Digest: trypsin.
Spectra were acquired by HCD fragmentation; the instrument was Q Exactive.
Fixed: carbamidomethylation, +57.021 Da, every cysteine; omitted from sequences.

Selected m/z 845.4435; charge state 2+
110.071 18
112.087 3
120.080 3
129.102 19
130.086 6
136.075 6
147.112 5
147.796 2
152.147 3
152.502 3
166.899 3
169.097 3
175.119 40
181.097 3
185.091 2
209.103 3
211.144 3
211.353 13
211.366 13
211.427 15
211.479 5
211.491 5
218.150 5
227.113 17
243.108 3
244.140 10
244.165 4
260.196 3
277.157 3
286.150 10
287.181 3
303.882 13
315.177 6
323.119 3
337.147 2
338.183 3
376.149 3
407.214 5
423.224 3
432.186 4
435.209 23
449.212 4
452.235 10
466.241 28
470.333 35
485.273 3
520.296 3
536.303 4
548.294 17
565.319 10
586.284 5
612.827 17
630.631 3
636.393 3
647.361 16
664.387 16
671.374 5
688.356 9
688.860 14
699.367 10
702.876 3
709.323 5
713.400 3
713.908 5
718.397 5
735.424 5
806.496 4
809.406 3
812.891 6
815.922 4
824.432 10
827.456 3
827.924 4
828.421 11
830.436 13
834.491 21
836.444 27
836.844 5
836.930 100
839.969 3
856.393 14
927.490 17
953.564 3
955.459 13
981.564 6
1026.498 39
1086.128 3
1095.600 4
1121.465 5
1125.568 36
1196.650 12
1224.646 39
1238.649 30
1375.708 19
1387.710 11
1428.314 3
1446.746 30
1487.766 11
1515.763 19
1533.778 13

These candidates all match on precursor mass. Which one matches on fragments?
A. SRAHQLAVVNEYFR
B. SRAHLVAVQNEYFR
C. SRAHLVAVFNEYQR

C fits best. Matched b and y fragment ions: 9 for A, 17 for B and 24 for C.

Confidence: 0.99
Labelled peaks: parent-NH3^2+ = 836.93, y1 = 175.12, b11 = 1224.65, y8 = 1026.50, y9 = 1125.57, y12 = 1446.75, y10 = 1238.65, y3 = 466.24, parent-H2O^2+ = 836.44, b4-NH3 = 435.21, b8 = 834.49, b13 = 1515.76, y11 = 1375.71, imm(H) = 110.07, b2-NH3 = 227.11, b5-NH3 = 548.29, b11^2+ = 612.83, b6-NH3 = 647.36, b6 = 664.39, y6 = 856.39, y11^2+ iso1 = 688.86, y7 = 955.46, a11 = 1196.65, b12 = 1387.71, a13 = 1487.77, b2 = 244.14, y2-NH3 = 286.15, b4 = 452.24, b5 = 565.32, y11^2+ = 688.36, b3 = 315.18, b9 = 981.56, imm(Y) = 136.08, b7-NH3 = 718.40, b7 = 735.42, y5 = 709.32, b10 = 1095.60, a8 = 806.50, y3-NH3 = 449.21, imm(F) = 120.08, a9 = 953.56, a6 = 636.39, imm(R-NH3) = 112.09, internal AH = 209.10, a3 = 287.18